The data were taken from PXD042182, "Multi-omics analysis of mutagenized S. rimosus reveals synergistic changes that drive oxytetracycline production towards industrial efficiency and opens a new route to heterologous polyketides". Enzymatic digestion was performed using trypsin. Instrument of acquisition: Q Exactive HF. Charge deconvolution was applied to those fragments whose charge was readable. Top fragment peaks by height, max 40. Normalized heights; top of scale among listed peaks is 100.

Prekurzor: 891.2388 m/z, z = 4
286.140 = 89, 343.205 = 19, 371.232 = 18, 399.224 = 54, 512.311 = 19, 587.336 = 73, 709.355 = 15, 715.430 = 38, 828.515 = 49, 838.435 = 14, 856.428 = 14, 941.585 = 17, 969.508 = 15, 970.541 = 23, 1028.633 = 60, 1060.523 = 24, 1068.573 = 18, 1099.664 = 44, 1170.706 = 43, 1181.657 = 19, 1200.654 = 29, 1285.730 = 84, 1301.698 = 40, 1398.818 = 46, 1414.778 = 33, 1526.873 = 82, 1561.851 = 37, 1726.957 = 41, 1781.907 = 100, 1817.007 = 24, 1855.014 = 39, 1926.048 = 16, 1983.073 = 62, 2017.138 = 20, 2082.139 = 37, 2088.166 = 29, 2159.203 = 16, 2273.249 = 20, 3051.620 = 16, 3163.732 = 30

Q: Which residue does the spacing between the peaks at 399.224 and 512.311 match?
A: The interval measures 113.087 and matches leucine or isoleucine (L/I), residue mass 113.084.

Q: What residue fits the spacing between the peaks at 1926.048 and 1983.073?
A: The step is 57.025; glycine (G) has residue mass 57.021 and matches it.

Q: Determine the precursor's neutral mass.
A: From (m/z − 1.00728) × 4 we get 3560.926 Da.

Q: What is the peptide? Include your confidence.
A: {"GDIILFIDELHTLVGAGAAEGAIDAASILKPMLAR": "99%"}

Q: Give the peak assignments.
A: y5+ at 587.34, y6+ at 715.43, y7+ at 828.52, y9+ at 1028.63, y10+ at 1099.66, y11+ at 1170.71, y12+ at 1285.73, y13+ at 1398.82, y15+ at 1526.87, y17+ at 1726.96, y19+ at 1855.01, y20+ at 1926.05, y21+ at 1983.07, y22+ at 2082.14, y31+ at 3163.73, b3+ at 286.14, b4+ at 399.22, b5+ at 512.31, b32+++ at 1068.57, b14-H2O+ at 1561.85, a4+ at 371.23

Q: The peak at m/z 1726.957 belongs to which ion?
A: m/z 1726.957 is y17+: the last 17 residues (AEGAIDAASILKPMLAR), charge 1+.

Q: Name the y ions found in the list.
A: y5, y6, y7, y9, y10, y11, y12, y13, y15, y17, y19, y20, y21, y22 and y31.

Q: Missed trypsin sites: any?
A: Missed sites: 0.